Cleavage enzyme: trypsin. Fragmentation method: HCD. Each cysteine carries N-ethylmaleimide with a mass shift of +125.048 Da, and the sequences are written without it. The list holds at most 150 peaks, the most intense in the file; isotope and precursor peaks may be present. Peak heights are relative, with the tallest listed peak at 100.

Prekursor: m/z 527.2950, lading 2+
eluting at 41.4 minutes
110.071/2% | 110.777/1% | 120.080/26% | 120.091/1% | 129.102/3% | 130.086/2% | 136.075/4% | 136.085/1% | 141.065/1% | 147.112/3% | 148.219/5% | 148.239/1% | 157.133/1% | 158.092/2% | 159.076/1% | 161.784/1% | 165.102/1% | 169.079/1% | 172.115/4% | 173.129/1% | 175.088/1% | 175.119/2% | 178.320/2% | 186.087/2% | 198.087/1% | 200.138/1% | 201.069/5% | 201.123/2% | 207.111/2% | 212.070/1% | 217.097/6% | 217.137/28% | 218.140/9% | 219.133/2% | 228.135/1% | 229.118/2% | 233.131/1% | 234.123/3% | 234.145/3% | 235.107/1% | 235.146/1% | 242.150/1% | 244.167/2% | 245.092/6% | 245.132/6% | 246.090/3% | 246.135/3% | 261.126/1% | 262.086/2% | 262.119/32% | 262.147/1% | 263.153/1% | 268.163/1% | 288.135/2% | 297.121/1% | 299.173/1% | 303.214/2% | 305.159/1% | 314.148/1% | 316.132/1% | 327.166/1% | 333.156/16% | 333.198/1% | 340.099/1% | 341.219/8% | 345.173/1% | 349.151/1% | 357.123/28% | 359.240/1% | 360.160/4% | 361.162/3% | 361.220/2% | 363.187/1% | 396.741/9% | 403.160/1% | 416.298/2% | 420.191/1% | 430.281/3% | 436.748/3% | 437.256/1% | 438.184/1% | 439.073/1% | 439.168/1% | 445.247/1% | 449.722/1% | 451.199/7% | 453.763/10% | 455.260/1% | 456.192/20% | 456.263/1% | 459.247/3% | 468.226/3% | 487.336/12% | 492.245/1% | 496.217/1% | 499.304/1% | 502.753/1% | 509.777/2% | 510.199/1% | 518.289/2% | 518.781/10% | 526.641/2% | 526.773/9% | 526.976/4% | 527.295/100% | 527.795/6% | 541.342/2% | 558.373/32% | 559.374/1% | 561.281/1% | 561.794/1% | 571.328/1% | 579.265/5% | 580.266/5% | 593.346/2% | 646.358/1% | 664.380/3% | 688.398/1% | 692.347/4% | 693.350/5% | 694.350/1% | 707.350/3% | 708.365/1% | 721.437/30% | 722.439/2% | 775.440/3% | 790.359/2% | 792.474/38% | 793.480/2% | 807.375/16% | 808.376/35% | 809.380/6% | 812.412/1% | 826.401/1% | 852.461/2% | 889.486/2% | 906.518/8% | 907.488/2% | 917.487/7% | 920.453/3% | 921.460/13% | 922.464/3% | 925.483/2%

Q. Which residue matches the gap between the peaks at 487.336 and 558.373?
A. Peak-to-peak difference 71.037; matches alanine (A), residue mass 71.037.

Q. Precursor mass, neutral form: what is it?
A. 1052.575 Da, where the mass equals 2 times (m/z − 1.00728).

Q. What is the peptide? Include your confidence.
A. FNAYAALRK
Confidence in the match: 99%
Other contenders: none close

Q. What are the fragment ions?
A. 527.295 = parent(2+), 792.474 = y7, 262.119 = b2, 558.373 = y5, 721.437 = y6, 120.080 = imm(F), 333.156 = b3, 487.336 = y4, 518.781 = parent-NH3(2+), 453.763 = y8(2+), 396.741 = y7(2+), 906.518 = y8, 527.795 = parent(2+) M+1, 245.092 = b2-NH3, 136.075 = imm(Y), 775.440 = y7-NH3, 129.102 = y1-H2O, 234.123 = a2, 147.112 = y1, 468.226 = a4, 518.289 = parent-H2O(2+), 541.342 = y5-NH3, 361.220 = y6(2+), 416.298 = y3, 907.488 = b8, 130.086 = y1-NH3, 722.439 = y6 M+1, 186.087 = NA internal, 889.486 = y8-NH3, 303.214 = y2, 158.092 = NA-CO internal, 793.480 = y7 M+1, 207.111 = AY-CO internal, 445.247 = y8-NH3(2+), 496.217 = b4, 235.107 = AY internal, 559.374 = y5 M+1, 305.159 = a3, 349.151 = NAY internal, 420.191 = NAYA internal, 316.132 = b3-NH3

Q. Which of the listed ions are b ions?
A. b2, b3, b4 and b8.

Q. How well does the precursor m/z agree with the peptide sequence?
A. That is an error of -1.2 ppm, since the calculated m/z is 527.2956.